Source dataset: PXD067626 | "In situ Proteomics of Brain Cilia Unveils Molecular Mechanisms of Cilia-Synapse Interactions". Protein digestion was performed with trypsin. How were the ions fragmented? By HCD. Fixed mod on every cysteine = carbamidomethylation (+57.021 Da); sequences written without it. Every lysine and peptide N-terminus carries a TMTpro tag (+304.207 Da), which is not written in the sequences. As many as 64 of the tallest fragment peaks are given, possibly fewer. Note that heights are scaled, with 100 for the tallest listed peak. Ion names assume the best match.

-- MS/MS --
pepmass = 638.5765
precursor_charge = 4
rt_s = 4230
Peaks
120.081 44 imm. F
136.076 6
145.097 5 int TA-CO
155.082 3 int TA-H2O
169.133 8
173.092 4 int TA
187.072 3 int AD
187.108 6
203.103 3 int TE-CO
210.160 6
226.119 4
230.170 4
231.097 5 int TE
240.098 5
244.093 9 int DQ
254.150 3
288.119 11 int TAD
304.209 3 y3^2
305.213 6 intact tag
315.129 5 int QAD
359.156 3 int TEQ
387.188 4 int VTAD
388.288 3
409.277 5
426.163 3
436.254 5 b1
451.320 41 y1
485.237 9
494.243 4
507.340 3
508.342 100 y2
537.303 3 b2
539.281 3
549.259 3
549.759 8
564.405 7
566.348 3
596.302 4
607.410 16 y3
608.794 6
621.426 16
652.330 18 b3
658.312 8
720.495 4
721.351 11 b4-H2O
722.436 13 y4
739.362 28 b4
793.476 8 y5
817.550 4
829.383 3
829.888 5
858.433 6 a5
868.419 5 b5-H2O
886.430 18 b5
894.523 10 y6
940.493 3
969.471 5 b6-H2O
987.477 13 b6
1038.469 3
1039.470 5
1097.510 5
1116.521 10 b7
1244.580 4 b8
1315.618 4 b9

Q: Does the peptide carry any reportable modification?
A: No, none.

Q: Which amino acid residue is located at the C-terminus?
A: Lysine (K).

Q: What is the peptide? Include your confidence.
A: MTDSFTEQADQVTADVGK - confident

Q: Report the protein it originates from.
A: Dihydropteridine reductase (Qdpr, Q8BVI4), residues 53 to 70.

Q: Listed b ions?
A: b1, b2, b3, b4, b5, b6, b7, b8 and b9.